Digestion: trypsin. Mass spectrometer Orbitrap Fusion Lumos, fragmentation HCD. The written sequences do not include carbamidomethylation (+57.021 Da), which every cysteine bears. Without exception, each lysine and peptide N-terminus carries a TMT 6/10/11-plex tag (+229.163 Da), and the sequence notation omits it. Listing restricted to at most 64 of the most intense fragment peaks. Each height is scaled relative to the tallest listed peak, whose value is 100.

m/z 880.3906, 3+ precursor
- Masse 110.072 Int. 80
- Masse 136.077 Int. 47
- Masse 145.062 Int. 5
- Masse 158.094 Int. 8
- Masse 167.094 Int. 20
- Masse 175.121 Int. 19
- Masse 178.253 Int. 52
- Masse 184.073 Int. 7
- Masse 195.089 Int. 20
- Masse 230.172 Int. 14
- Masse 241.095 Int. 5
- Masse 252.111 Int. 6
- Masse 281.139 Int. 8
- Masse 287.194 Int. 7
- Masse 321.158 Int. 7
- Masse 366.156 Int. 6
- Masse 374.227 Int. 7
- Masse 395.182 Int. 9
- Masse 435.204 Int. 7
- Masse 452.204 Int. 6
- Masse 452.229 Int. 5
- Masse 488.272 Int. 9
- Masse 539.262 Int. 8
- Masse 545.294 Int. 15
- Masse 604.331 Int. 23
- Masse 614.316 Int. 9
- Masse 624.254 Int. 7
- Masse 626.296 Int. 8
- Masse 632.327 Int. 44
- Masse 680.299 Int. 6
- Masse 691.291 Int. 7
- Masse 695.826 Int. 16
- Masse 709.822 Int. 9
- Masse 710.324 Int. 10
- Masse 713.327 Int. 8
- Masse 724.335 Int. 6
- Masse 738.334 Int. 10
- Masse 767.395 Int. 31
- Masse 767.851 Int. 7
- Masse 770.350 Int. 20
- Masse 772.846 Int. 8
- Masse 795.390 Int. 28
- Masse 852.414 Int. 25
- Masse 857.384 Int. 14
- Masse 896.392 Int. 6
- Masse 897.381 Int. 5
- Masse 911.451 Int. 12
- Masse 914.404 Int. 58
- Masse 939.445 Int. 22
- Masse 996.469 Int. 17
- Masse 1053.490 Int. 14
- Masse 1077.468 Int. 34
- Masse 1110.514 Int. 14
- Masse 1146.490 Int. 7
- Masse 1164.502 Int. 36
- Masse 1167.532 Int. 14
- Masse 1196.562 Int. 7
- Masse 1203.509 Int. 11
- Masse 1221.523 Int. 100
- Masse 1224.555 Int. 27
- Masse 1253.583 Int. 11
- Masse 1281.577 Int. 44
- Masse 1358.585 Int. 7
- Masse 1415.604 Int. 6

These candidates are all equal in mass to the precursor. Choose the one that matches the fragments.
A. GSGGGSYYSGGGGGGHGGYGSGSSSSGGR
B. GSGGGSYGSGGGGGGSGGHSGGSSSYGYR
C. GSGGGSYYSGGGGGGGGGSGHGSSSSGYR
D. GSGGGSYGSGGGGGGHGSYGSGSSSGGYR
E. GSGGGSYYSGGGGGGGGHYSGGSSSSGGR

The answer is D. Count of matched b and y ions: 7 for A, 17 for B, 7 for C, 29 for D and 7 for E.

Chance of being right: 0.99
Peak labels: y13 (1221.523), immonium H (110.072), y10 (914.404), immonium Y (136.077), b6 (632.327), b15 (1281.577), y12 (1164.502), y11 (1077.468), a7 (767.395), b7 (795.390), b14 (1224.555), b8 (852.414), a6 (604.331), b9 (939.445), y8 (770.350), int. GH-28 (167.094), int. GH (195.089), y1 (175.121), b10 (996.469), b5 (545.294), b11 (1053.490), b12 (1110.514), whole tag (230.172), y9 (857.384), b13 (1167.532), a9 (911.451), a15 (1253.583), y13-18 (1203.509), b17^2 (738.334), b16^2 M+1 (710.324), b6-18 (614.316), b16^2 (709.822), b4 (488.272), y7 (713.327), y5 (539.262), y6 (626.296), y1-17 (158.094), b18-18^2 (772.846), y4-17 (435.204), y14 (1358.585), y2-17 (321.158), b2 (374.227), a14 (1196.562), y12-18 (1146.490), b1 (287.194), int. GGH (252.111), y15 (1415.604), y10-18 (896.392), y4 (452.229), y10-17 (897.381), int. SG (145.062)